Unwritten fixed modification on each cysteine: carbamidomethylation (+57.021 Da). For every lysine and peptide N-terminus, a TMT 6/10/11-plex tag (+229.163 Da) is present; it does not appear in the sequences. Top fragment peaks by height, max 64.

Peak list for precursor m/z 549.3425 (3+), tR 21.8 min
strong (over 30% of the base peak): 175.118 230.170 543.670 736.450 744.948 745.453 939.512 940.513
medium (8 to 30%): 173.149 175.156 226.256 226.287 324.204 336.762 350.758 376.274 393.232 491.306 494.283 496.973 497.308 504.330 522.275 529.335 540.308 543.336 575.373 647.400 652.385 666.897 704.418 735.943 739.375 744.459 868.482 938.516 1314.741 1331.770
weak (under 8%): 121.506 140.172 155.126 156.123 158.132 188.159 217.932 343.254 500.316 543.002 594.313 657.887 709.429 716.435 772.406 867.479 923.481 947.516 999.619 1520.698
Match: LKPSDKDR - 75%
Neutral mass: 1645.006 Da
What each peak is: 175.118 -> y1+, 230.170 -> whole tag, 324.204 -> y3++, 343.254 -> b1+, 350.758 -> b2++, 491.306 -> b5-H2O++, 500.316 -> b5++, 543.336 -> prec-H2O+++, 543.670 -> prec-NH3+++, 647.400 -> y3+, 652.385 -> y7++, 736.450 -> b7++, 999.619 -> b5+

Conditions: The sample material stems from Homo sapiens. Conditions of this sample: strain: SaOS-2; material: osteosarcoma cells; tmt mix: MST4 overexpression and empty vector control, three replicates each. For digestion, trypsin was used. For these measurements the instrument was Orbitrap Fusion and fragmentation was done by HCD.